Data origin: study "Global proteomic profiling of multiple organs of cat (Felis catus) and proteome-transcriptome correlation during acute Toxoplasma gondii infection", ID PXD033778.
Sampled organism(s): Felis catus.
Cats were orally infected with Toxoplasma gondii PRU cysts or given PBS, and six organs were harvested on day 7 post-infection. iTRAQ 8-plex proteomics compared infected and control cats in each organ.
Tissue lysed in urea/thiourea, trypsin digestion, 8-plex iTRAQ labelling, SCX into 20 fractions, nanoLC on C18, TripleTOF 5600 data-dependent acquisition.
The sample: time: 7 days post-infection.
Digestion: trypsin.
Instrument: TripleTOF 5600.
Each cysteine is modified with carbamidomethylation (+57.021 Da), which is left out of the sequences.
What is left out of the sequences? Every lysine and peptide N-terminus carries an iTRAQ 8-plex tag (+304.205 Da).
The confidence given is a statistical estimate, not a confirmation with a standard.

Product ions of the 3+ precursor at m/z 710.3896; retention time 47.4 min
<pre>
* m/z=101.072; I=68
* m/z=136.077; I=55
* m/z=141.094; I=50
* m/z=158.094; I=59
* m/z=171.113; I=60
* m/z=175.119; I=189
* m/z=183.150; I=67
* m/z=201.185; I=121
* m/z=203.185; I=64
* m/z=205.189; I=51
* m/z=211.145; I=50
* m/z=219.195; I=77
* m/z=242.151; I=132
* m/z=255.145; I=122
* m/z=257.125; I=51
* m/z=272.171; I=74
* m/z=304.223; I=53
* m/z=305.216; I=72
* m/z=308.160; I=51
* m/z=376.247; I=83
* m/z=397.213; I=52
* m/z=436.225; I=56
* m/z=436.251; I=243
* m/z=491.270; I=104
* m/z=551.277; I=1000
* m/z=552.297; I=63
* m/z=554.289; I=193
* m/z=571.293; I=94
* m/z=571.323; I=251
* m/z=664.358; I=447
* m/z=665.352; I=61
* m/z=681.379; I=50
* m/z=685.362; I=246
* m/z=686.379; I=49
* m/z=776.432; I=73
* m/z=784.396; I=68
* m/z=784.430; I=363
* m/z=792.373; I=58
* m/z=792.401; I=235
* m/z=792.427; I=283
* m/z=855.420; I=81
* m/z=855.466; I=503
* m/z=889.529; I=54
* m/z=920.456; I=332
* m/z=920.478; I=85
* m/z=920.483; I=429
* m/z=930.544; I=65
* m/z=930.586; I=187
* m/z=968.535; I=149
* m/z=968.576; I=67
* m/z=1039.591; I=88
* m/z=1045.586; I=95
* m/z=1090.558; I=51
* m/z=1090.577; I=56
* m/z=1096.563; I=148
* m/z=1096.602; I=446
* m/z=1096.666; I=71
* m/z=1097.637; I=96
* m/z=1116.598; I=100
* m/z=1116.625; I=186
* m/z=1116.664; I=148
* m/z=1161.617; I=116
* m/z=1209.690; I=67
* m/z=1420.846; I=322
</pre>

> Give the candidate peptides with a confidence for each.
MDLQQIGALAVNPLGER (very high, 99%)

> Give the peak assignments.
[(175.12, "y1"), (571.32, "y5"), (685.36, "y6"), (784.43, "y7"), (855.47, "y8"), (968.54, "y9"), (1039.59, "y10"), (1096.60, "y11"), (1209.69, "y12"), (436.25, "b1"), (551.28, "b2"), (664.36, "b3"), (792.43, "b4"), (920.48, "b5"), (1090.58, "b7"), (1161.62, "b8"), (158.09, "y1-NH3"), (554.29, "y5-NH3"), (171.11, "int IG"), (183.15, "int PL-CO"), (211.15, "int PL"), (242.15, "int LQ"), (257.13, "int QQ"), (101.07, "imm Q")]

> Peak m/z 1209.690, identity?
The ion at m/z 1209.690 is y12, corresponding to the last 12 residues (IGALAVNPLGER), charge 1+.

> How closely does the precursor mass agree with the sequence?
m/z (calc) = 710.3945; error = -6.9 ppm.